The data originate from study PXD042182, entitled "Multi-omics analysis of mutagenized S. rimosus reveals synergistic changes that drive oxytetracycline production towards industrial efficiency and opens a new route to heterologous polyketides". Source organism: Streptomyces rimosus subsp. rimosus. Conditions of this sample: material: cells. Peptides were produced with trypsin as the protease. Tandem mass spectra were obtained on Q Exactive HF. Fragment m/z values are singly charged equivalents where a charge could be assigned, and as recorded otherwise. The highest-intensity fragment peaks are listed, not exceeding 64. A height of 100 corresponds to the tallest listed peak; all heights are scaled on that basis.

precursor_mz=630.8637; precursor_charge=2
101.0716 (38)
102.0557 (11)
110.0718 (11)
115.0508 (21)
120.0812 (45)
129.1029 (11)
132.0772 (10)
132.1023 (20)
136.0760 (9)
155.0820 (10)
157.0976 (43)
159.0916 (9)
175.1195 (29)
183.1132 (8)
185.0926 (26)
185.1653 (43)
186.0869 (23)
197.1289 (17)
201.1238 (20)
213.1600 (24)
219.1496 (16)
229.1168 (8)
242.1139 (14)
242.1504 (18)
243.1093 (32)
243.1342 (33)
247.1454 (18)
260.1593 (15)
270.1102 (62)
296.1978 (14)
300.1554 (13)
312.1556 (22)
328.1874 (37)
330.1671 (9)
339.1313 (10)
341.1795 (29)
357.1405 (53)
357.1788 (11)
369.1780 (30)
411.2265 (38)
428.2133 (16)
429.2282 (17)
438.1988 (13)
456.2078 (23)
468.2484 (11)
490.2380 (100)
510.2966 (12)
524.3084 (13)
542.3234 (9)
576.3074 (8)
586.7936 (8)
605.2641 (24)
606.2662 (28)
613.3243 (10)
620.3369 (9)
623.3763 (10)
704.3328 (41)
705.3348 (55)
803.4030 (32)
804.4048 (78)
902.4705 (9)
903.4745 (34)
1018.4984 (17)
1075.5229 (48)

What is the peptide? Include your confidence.
LVDLTVFVGGQL
Match confidence: 0.99

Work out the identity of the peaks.
120.0812 -> immonium F | 185.1653 -> a2 | 101.0716 -> immonium Q | 328.1874 -> b3 | 243.1342 -> y2-NH3 | 213.1600 -> b2 | 132.1023 -> y1 | 242.1504 -> y2-H2O | 260.1593 -> y2 | 300.1554 -> y3-NH3 | 524.3084 -> b5-H2O | 357.1788 -> y4-NH3 | 623.3763 -> b6-H2O | 542.3234 -> b5 | 620.3369 -> y6

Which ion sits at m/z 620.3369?
The ion at m/z 620.3369 is y6, corresponding to the last 6 residues (FVGGQL), charge 1+.